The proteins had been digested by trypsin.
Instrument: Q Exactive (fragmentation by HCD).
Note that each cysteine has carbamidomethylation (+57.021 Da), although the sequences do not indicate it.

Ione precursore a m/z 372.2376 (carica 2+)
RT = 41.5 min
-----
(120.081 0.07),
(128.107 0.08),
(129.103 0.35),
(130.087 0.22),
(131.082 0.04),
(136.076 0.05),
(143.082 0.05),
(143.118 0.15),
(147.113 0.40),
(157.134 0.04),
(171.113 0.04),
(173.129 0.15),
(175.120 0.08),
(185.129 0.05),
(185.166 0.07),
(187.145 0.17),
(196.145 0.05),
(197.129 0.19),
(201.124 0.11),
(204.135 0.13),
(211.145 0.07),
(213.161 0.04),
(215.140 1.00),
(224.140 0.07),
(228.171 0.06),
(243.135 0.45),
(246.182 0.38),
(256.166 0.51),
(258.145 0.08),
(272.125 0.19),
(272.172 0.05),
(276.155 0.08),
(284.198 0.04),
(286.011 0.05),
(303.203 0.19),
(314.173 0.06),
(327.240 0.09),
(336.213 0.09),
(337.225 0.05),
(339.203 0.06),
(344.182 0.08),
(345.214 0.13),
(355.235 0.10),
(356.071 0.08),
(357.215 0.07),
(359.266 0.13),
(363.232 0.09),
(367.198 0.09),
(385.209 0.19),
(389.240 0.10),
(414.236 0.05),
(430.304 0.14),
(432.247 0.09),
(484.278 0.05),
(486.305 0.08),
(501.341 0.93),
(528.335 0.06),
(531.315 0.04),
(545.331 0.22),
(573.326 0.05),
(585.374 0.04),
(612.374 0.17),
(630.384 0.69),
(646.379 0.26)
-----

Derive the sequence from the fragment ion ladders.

Precursor: m/z 372.2376; charge: 2+; neutral mass: 742.461 Da.

y-ion series, C-terminus onward, starting at 19.018 (water plus a proton):
y1 147.113: +128.095 = K
y2 246.182: +99.069 = V
y3 359.266: +113.084 = L/I
y4 430.304: +71.038 = A
y5 501.341: +71.037 = A
y6 630.384: +129.043 = E
How far from the last y ion to MH+? 113.08 = L/I

b series, reading in from the N-terminus, initial value a proton (1.007):
b2 243.135: +242.128 = a gap that may be E + L/I, or K + N (this step gives no order)
b3 314.173: +71.038 = A
b4 385.209: +71.036 = A
MH+ - H2O - last b ion: 340.25 = a stretch of undetermined residues

The peptide in the match is LEAALVK, at 742.459 Da by calculation. The mass differences alone cannot distinguish L from I.

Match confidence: 0.99
Assigned peaks:
| m/z | ion |
|---|---|
| 215.140 | a(2) |
| 501.341 | y(5) |
| 630.384 | y(6) |
| 256.166 | int. AAL |
| 243.135 | b(2) |
| 147.113 | y(1) |
| 246.182 | y(2) |
| 129.103 | y(1)-H2O |
| 130.087 | y(1)-NH3 |
| 385.209 | b(4) |
| 272.125 | int. EAA |
| 612.374 | y(6)-H2O |
| 430.304 | y(4) |
| 359.266 | y(3) |
| 355.235 | int. AALV |
| 363.232 | precursor-H2O++ |
| 367.198 | b(4)-H2O |
| 185.166 | int. LV-CO |
| 357.215 | a(4) |
| 314.173 | b(3) |
| 228.171 | y(2)-H2O |
| 185.129 | int. AL |
| 143.082 | int. AA |
| 157.134 | int. AL-CO |
| 213.161 | int. LV |
| 284.198 | int. ALV |